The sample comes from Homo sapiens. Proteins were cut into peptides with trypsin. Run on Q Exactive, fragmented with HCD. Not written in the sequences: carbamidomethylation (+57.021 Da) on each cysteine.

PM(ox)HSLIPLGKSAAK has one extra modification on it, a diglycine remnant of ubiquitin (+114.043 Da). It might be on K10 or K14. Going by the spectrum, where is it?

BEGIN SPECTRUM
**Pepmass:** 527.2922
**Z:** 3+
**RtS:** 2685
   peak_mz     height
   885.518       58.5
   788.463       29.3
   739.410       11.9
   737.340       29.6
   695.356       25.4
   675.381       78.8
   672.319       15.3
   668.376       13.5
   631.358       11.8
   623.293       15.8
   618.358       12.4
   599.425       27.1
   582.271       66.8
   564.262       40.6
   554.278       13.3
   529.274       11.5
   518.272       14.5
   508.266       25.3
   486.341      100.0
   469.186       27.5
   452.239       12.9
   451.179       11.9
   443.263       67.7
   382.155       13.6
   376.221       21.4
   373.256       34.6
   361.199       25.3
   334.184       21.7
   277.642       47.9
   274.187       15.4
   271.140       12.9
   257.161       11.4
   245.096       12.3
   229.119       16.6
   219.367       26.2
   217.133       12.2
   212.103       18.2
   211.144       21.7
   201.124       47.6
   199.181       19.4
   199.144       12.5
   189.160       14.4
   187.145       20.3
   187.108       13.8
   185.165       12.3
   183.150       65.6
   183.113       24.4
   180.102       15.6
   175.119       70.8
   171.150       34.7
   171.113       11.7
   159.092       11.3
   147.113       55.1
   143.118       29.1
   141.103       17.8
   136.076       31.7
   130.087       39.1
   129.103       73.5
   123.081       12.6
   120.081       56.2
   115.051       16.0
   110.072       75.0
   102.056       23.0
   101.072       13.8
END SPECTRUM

The ions y1+ at 147.113 and y4+ at 376.221 fit K10 and not K14. The site is K10, and the peptide is written PM(ox)HSLIPLGK(gg)SAAK.

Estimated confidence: 0.95
Explained peaks: 675.381 = y6+ | 110.072 = H immonium | 129.103 = y1-H2O+ | 443.263 = y8++ | 582.271 = b5+ | 885.518 = y8+ | 147.113 = y1+ | 201.124 = y2-NH3+ | 564.262 = b5-H2O+ | 130.087 = y1-NH3+ | 788.463 = y7+ | 469.186 = b4+ | 695.356 = b6+ | 376.221 = y4+ | 180.102 = y4-NH3++ | 518.272 = b5-CH4SO+ | 382.155 = b3+ | 668.376 = int(PLGK(gg)SA) | 554.278 = a5+ | 618.358 = y5+ | 245.096 = b2+ | 451.179 = b4-H2O+ | 631.358 = b6-CH4SO+